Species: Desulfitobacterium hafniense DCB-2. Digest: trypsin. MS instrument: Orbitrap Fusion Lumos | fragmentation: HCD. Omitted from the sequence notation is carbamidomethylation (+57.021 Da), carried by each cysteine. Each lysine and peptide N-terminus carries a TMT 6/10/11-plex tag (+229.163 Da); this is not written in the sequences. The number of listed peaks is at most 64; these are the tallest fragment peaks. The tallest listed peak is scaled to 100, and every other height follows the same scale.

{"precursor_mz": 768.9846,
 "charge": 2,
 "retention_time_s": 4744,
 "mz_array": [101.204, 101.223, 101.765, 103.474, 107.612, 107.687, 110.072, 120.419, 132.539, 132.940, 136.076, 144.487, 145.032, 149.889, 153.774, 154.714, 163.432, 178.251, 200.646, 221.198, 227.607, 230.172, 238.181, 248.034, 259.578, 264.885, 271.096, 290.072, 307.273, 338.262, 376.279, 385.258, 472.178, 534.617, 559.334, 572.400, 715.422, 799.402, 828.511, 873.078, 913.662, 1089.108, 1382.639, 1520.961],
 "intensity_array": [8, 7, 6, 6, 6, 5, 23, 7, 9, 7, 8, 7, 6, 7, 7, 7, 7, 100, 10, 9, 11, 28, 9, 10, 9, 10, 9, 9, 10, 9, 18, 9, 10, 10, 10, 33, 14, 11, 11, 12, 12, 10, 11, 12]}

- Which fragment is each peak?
    110.072 Imm-H
  230.172 whole tag
  376.279 y1
  559.334 b3
  572.400 y3
  715.422 b5
  828.511 b6

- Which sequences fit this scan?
  SLEVGLHPVK (secure)

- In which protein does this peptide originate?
  GTP 3',8-cyclase (moaA, B8FNT1), residues 146 to 155.

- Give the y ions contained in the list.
  y1 and y3.